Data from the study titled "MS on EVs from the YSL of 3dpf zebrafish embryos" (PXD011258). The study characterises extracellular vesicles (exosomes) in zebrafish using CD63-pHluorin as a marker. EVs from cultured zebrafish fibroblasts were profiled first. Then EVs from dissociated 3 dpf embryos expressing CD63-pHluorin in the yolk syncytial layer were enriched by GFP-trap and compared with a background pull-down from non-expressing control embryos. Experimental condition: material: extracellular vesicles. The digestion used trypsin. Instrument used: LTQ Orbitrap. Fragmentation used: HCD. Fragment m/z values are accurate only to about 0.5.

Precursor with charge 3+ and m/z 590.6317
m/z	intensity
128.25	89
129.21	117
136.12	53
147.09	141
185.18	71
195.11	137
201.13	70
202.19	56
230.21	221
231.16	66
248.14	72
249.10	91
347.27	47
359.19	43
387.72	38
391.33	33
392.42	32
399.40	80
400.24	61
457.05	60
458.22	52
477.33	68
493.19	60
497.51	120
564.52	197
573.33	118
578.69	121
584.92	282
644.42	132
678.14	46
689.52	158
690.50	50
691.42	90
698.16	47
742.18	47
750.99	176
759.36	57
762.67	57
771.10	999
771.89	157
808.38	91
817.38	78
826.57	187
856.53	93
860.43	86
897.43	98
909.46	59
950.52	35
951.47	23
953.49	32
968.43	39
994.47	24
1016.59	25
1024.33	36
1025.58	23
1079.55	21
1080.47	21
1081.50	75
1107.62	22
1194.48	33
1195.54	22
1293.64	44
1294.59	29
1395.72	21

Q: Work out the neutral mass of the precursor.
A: 1768.873 Da, which is the difference m/z − 1.00728 multiplied by 3.

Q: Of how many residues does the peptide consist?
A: The peptide has 16 residues.

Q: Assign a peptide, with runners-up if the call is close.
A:
1. TQYNRPGPPDAPEVTK (99%)

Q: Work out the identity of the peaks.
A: {"y1-H2O+": 129.21, "imm(Y)": 136.12, "y1+": 147.09, "b2+ or y2-H2O+": 230.21, "y2+": 248.14, "y3+": 347.27, "y9++": 477.33, "b9-H2O++ or y10-NH3++": 497.51, "y5+": 573.33, "precursor-H2O+++": 584.92, "y6+": 644.42, "y13++": 689.52, "y7+": 759.36, "y14++": 771.10, "b7+": 817.38, "y8+": 856.53, "b8-NH3+": 897.43, "y9+": 953.49, "b9-NH3+": 994.47, "y11+": 1107.62}

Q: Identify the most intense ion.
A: The ion at m/z 771.10 is y14++, corresponding to the last 14 residues (YNRPGPPDAPEVTK), charge 2+.